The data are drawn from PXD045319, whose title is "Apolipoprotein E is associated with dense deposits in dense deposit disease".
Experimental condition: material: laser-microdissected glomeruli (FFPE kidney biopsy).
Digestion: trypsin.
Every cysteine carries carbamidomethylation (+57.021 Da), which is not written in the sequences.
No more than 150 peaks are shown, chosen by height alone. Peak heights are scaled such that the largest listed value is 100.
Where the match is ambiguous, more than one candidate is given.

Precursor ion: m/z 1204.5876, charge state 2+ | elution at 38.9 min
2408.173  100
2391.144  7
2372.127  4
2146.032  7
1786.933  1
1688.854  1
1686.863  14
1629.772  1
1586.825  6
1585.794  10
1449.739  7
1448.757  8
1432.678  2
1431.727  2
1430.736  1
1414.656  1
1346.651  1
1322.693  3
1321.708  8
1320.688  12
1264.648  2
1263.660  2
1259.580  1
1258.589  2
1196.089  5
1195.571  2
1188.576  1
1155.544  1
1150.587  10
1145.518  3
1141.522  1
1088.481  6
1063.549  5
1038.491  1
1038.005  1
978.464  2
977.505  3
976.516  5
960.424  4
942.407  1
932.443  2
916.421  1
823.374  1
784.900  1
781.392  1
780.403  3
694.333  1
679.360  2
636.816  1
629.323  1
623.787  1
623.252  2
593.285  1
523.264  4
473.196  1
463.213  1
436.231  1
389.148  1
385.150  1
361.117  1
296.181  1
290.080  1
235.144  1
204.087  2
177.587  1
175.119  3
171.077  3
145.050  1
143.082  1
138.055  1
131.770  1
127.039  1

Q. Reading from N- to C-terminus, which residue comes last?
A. Arginine, R.

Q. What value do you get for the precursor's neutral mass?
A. It is 2407.161 Da, since (m/z − 1.00728) × 2 gives that value.

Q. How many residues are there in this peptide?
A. It has 21 residues.

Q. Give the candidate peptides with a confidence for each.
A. VYACEVTHQGLSSPVTK[+27.9949]SFNR (prob. 0.90)

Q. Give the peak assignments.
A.
175.119  y1
235.144  a2
290.080  internal CE
361.117  internal ACE
389.148  internal CEV
436.231  y3
523.264  y4
623.252  b5
679.360  y5
780.403  y6
784.900  y14-NH3++
823.374  b7
942.407  b8-H2O
960.424  b8
976.516  y8
978.464  b18-NH3++
1038.005  y18++
1063.549  y9
1088.481  b9
1145.518  b10
1150.587  y10
1195.571  prec-H2O++
1196.089  prec-NH3++
1258.589  b11
1263.660  y11
1320.688  y12
1414.656  b13-H2O
1430.736  y13-H2O
1431.727  y13-NH3
1432.678  b13
1448.757  y13
1585.794  y14
1686.863  y15
2146.032  y19
2408.173  prec